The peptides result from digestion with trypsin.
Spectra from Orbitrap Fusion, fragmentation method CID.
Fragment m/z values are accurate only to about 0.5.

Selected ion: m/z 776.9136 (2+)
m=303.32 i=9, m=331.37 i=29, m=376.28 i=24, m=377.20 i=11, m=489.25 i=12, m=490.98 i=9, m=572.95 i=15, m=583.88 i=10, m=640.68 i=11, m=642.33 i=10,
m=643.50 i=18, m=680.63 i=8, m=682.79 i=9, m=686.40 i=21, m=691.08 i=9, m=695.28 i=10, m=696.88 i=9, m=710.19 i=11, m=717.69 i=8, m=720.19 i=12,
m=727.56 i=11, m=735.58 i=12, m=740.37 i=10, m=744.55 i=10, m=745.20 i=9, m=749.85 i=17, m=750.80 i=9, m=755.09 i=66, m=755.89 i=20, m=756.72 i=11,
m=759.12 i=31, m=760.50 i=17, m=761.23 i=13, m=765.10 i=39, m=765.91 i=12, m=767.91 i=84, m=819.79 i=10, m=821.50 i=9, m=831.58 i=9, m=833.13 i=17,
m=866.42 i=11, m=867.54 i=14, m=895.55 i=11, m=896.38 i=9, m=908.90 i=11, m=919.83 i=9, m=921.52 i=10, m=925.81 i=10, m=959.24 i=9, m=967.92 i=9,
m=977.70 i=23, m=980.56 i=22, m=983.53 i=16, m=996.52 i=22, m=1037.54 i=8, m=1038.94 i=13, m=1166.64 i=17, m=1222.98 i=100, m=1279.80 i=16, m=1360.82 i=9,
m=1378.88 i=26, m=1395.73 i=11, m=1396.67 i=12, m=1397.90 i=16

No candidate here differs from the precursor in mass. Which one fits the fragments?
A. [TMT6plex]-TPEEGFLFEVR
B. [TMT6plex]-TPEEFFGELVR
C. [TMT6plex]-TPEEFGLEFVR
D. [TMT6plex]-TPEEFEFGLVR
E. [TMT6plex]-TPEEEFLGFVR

B, [TMT6plex]-TPEEFFGELVR.

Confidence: 99%
Assigned peaks: 867.54 (y7+); 996.52 (y8+); 1222.98 (y10+); 331.37 (b1+); 686.40 (b4+); 980.56 (b6+); 1037.54 (b7+); 1166.64 (b8+); 1279.80 (b9+); 1378.88 (b10+); 1360.82 (b10-H2O+); 303.32 (a1+); 767.91 (p-H2O++)